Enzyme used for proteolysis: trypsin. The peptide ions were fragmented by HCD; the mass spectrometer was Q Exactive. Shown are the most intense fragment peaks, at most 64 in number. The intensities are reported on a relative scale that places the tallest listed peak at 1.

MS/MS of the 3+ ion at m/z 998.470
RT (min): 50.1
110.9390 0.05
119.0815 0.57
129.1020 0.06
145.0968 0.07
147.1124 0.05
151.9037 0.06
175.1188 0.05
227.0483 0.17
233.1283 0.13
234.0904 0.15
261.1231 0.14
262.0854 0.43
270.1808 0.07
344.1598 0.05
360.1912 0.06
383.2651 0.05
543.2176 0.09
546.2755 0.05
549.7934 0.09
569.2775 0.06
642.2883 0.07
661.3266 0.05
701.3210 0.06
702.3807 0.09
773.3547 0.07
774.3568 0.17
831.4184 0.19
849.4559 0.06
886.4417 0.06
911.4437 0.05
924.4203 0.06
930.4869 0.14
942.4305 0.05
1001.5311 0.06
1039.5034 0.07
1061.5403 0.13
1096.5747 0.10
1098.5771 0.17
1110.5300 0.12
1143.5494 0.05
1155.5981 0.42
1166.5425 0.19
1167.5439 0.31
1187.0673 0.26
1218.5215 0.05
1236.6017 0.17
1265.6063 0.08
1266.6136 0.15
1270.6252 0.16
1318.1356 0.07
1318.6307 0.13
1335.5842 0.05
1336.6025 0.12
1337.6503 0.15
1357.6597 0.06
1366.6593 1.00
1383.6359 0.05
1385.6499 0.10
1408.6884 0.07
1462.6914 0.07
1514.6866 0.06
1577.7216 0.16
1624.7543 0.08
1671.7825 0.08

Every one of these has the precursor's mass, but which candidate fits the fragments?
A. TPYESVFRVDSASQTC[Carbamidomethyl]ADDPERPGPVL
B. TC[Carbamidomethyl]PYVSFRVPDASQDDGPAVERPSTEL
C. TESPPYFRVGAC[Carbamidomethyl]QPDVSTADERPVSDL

TC[Carbamidomethyl]PYVSFRVPDASQDDGPAVERPSTEL, candidate B. Matched ions (b and y): 0 for A, 19 for B and 0 for C.

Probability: 99%
Matched peaks: internal PY-CO at 233.1283, a2 at 234.0904, internal PY at 261.1231, b2 at 262.0854, internal PYV at 360.1912, y5 at 546.2755, y10++ at 549.7934, y6 at 702.3807, y7 at 831.4184, y25+++ at 911.4437, y8 at 930.4869, y18++ at 942.4305, y9 at 1001.5311, y10 at 1098.5771, b9 at 1110.5300, y21++ at 1143.5494, y11 at 1155.5981, y22++ at 1187.0673, y23++ at 1236.6017, y12 at 1270.6252, y24++ at 1318.1356, y24++ isotope at 1318.6307, y25-H2O++ at 1357.6597, y25++ at 1366.6593, y13 at 1385.6499, y16 at 1671.7825